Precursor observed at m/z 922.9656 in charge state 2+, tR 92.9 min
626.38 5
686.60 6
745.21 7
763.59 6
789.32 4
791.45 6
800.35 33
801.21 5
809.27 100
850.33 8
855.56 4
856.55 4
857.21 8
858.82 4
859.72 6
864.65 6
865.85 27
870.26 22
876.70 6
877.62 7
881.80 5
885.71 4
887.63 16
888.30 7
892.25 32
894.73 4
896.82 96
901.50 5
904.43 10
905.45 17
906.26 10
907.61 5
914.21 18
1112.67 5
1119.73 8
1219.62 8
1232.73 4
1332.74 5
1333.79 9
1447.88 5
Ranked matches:
1. DLPE[+57.0215]TLNELHLDHNK, fair, 70%
Neutral mass: 1843.917 Da
Explained peaks:
626.38: y5
763.59: y6
800.35: y13-H2O++
809.27: y13++
859.72: y7-NH3
865.85: y14++
876.70: y7
914.21: parent-H2O++
1119.73: y9
1219.62: b10
1232.73: y10
1332.74: b11
1333.79: y11
1447.88: b12

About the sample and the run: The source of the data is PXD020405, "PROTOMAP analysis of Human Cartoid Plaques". The sample was taken from Homo sapiens. Sample details: material: carotid atherosclerotic plaque tissue; clinical group: carotid atherosclerosis; method: SDS-PAGE in-gel tryptic digest, label-free LC-MS/MS; fraction: gel band 1. The peptides result from digestion with trypsin. Fragmentation = CID. The fragment scans are low resolution (about ±0.5 m/z).